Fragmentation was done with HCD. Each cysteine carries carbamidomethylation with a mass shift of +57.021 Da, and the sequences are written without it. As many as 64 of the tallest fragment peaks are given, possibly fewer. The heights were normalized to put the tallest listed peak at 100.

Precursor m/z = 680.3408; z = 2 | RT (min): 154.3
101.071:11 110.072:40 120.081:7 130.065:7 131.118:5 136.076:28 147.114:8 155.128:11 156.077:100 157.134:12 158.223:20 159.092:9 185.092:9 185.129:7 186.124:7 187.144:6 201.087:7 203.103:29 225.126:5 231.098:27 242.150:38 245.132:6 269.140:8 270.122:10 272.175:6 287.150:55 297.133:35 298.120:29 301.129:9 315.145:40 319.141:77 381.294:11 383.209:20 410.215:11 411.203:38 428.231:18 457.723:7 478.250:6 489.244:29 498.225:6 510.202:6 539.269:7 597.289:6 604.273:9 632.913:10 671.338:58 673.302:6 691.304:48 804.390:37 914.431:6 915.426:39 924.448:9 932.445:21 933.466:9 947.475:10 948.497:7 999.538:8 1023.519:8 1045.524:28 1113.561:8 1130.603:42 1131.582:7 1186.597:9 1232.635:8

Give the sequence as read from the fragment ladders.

The neutral mass is 1358.667 Da for the 2+ precursor at m/z 680.3408.

y ladder, starting at 19.018 for water plus a proton, read from the C-terminus:
y1 156.077: +137.059 = H
y2 319.141: +163.064 = Y
y4 489.244: +170.103 = a gap that could be A + V, or G + L/I
y5 604.273: +115.029 = D
y6 691.304: +87.031 = S
y7 804.390: +113.086 = L/I
y8 932.445: +128.055 = Q
y9 1045.524: +113.079 = L/I
Gap from the last y ion to MH+: 314.15 = a gap that could be Q + W

For the b series, read from the N-terminus and start from a proton (1.007):
b2 315.145: +314.138 = a gap that could be Q + W
b3 428.231: +113.086 = L/I

Putting the steps together: (314.138 Da)LQLSD(170.103 Da)YH. This is not a full sequence. Each L may be isoleucine.

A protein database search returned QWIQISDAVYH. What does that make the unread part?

Gap 314.138 -> QW (314.138)
Gap 170.103 -> AV (170.106)
Total: 1358.662 Da calculated, 1358.667 Da from the precursor.

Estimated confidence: 99%
Peak annotations:
mz,ion
156.077,y1 +H
319.141,y2 +Y
489.244,y4 +AV
604.273,y5 +D
691.304,y6 +S
804.390,y7 +I
932.445,y8 +Q
1045.524,y9 +I
315.145,b2 +QW
428.231,b3 +I
301.129,y2-H2O
673.302,y6-H2O
914.431,y8-H2O
915.426,y8-NH3
457.723,y8-H2O 2+
297.133,b2-H2O
298.120,b2-NH3
410.215,b3-H2O
411.203,b3-NH3
539.269,b4-NH3
924.448,b8-H2O
1023.519,b9-H2O
1186.597,b10-H2O
101.071,a1
287.150,a2
671.338,p-H2O 2+
242.150,internal-IQ
110.072,H immonium
136.076,Y immonium
159.092,W immonium